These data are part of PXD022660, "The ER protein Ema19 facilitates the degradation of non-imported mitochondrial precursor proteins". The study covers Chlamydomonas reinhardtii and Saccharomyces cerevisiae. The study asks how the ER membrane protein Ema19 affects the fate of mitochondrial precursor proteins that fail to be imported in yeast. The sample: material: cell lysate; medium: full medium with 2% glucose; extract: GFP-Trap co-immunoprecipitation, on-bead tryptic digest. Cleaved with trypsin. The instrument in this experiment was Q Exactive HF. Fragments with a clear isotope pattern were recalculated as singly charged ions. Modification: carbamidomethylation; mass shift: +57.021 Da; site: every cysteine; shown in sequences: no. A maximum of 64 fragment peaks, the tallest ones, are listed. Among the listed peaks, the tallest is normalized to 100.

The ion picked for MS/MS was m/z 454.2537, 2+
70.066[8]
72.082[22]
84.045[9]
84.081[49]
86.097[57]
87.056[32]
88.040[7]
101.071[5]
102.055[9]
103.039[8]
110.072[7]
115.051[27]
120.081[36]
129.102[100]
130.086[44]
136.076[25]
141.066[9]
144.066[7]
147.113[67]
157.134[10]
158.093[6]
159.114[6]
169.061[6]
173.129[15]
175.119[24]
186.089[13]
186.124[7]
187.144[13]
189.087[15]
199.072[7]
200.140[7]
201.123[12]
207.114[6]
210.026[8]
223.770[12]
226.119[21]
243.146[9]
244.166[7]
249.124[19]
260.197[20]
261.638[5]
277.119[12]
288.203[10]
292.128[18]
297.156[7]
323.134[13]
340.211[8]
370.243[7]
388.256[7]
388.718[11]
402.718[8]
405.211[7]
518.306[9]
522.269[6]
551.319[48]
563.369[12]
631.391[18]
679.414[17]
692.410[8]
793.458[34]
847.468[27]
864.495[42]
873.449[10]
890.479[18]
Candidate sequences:
- [Carbamyl]-ANKYQIK (0.90)
Molecular formula: C40H66N12O12 | Mass error: +0.6 ppm | Matched intensity: 51% | Bond coverage: 6 of 6 | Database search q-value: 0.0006 | Taxon: Saccharomyces cerevisiae
What each peak is:
70.066[8] (none)
72.082[22] (none)
84.045[9] (Q-NH3 immonium)
84.081[49] (K-NH3 immonium)
86.097[57] (L/I immonium)
87.056[32] (a1)
88.040[7] (none)
101.071[5] (Q immonium)
102.055[9] (none)
103.039[8] (none)
110.072[7] (none)
115.051[27] (b1)
120.081[36] (none)
129.102[100] (y1-H2O)
130.086[44] (y1-NH3)
136.076[25] (Y immonium)
141.066[9] (none)
144.066[7] (none)
147.113[67] (y1)
157.134[10] (none)
158.093[6] (none)
159.114[6] (none)
169.061[6] (none)
173.129[15] (none)
175.119[24] (none)
186.089[13] (none)
186.124[7] (none)
187.144[13] (none)
189.087[15] (none)
199.072[7] (none)
200.140[7] (none)
201.123[12] (none)
207.114[6] (none)
210.026[8] (none)
223.770[12] (none)
226.119[21] (none)
243.146[9] (none)
244.166[7] (none)
249.124[19] (none)
260.197[20] (y2)
261.638[5] (none)
277.119[12] (none)
288.203[10] (none)
292.128[18] (none)
297.156[7] (none)
323.134[13] (none)
340.211[8] (y5^2)
370.243[7] (y3-H2O)
388.256[7] (y3)
388.718[11] (y6-NH3^2)
402.718[8] (none)
405.211[7] (int YQI)
518.306[9] (none)
522.269[6] (none)
551.319[48] (y4)
563.369[12] (none)
631.391[18] (none)
679.414[17] (y5)
692.410[8] (none)
793.458[34] (y6)
847.468[27] (none)
864.495[42] (none)
873.449[10] (none)
890.479[18] (none)